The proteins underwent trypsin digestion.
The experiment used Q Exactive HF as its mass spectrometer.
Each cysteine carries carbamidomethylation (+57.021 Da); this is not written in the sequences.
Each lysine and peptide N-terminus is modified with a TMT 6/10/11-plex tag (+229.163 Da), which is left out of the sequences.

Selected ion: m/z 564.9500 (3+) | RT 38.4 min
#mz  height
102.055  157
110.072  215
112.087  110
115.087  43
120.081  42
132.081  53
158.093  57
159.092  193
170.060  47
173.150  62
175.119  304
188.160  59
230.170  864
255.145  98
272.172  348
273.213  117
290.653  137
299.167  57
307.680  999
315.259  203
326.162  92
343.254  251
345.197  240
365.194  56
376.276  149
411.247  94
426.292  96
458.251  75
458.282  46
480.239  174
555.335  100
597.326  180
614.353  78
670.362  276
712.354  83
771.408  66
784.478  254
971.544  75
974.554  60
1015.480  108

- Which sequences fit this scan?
  LM(+15.99)EDTEDWRPR (0.99)

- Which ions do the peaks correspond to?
  307.680  y4++
230.170  cleaved tag
272.172  y2
175.119  y1
670.362  b4-CH4SO
343.254  b1
315.259  a1
159.092  immonium W
597.326  y4-NH3
480.239  y7++
102.055  immonium E
112.087  immonium R-NH3
1015.480  b7-CH4SO
555.335  b3-CH4SO
255.145  y2-NH3
426.292  b2-CH4SO
411.247  y3-NH3
712.354  y5-NH3
614.353  y4
771.408  b5-CH4SO
299.167  y4-NH3++
158.093  y1-NH3
365.194  y5++

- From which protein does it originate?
  PDZ and LIM domain protein 7 (Pdlim7, Q3TJD7), residues 148 to 158.

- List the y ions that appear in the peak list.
  y1, y2, y4, y5 and y7.